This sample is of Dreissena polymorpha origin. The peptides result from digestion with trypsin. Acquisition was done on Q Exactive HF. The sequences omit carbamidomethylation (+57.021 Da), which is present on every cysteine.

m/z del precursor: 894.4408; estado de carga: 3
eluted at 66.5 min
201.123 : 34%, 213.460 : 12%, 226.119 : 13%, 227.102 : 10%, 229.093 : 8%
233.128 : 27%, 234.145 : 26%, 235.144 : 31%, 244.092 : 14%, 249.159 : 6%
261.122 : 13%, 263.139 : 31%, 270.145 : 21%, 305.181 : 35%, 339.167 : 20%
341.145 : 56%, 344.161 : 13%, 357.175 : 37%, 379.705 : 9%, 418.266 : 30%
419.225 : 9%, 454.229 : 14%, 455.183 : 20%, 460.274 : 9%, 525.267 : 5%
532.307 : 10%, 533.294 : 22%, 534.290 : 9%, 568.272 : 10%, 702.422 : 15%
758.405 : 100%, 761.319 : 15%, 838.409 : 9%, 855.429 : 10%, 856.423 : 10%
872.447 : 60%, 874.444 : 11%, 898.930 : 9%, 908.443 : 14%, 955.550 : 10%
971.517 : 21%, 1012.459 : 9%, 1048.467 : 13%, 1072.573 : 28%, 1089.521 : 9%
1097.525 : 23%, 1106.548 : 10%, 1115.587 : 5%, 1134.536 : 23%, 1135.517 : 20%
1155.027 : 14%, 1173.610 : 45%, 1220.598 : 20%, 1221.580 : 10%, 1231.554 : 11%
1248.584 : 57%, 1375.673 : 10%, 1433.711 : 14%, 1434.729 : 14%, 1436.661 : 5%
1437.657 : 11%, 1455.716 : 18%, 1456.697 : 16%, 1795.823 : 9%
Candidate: LSSSIGINNPENPYTTVNPQDIASK + a sodium ion in place of a proton (+21.982 Da) (site open)
Certainty: 90%
Close rivals: none in contention
Protein match: F-actin cross-linking protein (DPMN_090261, A0A9D4KXE1)
Species: Dreissena polymorpha
Measured neutral mass: 2680.301 Da
Marked peaks: 234.145 (y2), 305.181 (y3), 418.266 (y4), 533.294 (y5), 758.405 (y7), 379.705 (y7++), 872.447 (y8), 971.517 (y9), 1072.573 (y10), 1173.610 (y11), 1433.711 (y13), 1012.459 (y18++), 1097.525 (y20++), 201.123 (b2), 1134.536 (b11), 1248.584 (b12), 855.429 (y8-NH3), 270.145 (b3-H2O), 357.175 (b4-H2O), 1231.554 (b12-NH3), 1106.548 (a11), 226.119 (internal PQ), 229.093 (internal NN), 233.128 (internal PY-CO), 244.092 (internal QD), 261.122 (internal PY), 341.145 (internal PQD), 454.229 (internal PQDI), 525.267 (internal PQDIA)